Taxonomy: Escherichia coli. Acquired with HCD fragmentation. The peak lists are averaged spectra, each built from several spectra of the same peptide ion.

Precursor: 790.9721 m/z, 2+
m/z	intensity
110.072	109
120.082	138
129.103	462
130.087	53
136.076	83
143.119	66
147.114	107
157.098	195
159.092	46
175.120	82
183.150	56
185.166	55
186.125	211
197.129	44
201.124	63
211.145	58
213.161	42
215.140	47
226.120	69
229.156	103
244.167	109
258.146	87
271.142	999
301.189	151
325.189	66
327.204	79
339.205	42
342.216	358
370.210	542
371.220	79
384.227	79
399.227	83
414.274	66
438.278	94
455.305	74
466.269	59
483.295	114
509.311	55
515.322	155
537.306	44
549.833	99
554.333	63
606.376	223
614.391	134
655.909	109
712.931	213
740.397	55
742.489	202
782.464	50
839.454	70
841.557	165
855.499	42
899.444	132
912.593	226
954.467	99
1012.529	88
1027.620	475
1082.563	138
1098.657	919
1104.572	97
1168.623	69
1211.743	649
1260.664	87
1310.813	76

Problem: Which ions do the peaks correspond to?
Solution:
  147.11 y1
  244.17 y2
  301.19 y3
  414.27 y4
  515.32 y5
  614.39 y6
  742.49 y7
  841.56 y8
  912.59 y9
  1027.62 y10
  1098.66 y11
  549.83 y11++
  1211.74 y12
  606.38 y12++
  1310.81 y13
  655.91 y13++
  712.93 y14++
  157.10 b2
  271.14 b3
  370.21 b4
  483.30 b5
  554.33 b6
  740.40 b8
  130.09 y1-NH3
  466.27 b5-NH3
  537.31 b6-NH3
  129.10 a2
  342.22 a4
  455.31 a5
  782.46 prec-NH3++
  185.17 internal VL-CO
  197.13 internal TL-H2O
  201.12 internal VT
  213.16 internal VL
  215.14 internal TL
  327.20 internal NVL
  399.23 internal VLAD
  371.22 b4 isotope

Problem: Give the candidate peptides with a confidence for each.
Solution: GVNVLADAVKVTLGPK (confident)

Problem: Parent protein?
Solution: Chaperonin GroEL (groEL, P0A6F5), residues 19 to 34.